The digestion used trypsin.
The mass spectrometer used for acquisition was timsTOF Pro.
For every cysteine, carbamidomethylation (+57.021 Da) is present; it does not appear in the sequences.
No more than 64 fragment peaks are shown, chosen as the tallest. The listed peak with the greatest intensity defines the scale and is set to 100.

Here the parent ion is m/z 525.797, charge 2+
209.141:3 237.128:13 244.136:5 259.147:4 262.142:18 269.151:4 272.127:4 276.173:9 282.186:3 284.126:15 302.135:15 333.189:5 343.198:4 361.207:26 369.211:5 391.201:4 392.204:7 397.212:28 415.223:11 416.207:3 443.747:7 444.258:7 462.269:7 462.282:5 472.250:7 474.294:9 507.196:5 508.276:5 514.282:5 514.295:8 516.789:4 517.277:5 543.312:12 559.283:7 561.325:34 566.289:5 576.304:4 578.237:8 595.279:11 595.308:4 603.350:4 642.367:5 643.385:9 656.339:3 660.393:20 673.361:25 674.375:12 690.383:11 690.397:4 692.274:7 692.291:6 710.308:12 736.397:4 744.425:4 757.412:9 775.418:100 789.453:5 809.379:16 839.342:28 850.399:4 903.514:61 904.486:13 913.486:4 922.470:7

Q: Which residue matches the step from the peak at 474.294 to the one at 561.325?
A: Spacing 87.031 -> serine (S), residue mass 87.032.

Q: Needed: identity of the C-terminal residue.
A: The residue is lysine (K).

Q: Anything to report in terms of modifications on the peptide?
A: No modification to report.

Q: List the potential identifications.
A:
- FKDVSLVDK, high, 99%

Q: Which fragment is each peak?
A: 775.42 [y7] | 903.51 [y8] | 561.33 [y5] | 361.21 [y3] | 673.36 [b6-NH3] | 660.39 [y6] | 262.14 [y2] | 284.13 [internal-DVS-H2O] | 302.14 [internal-DVS] | 237.13 [b4-NH3++] | 904.49 [b8] | 543.31 [y5-H2O] | 690.38 [b6] | 415.22 [internal-DVSL] | 276.17 [b2] | 757.41 [y7-H2O] | 474.29 [y4] | 443.75 [y8-NH3++] | 472.25 [b4-H2O] | 559.28 [b5-H2O] | 517.28 [precursor-NH3++] | 789.45 [b7] | 516.79 [precursor-H2O++] | 391.20 [b3] | 259.15 [b2-NH3] | 343.20 [y3-H2O]

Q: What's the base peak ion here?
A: Ion y7 is the peak at m/z 775.418: the last 7 residues (DVSLVDK), charge 1+.

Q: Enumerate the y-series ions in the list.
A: y2, y3, y4, y5, y6, y7 and y8.

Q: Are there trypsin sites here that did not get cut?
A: 1 altogether: after K2.

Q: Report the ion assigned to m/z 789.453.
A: The ion b7 accounts for m/z 789.453: the first 7 residues (FKDVSLV), charge 1+.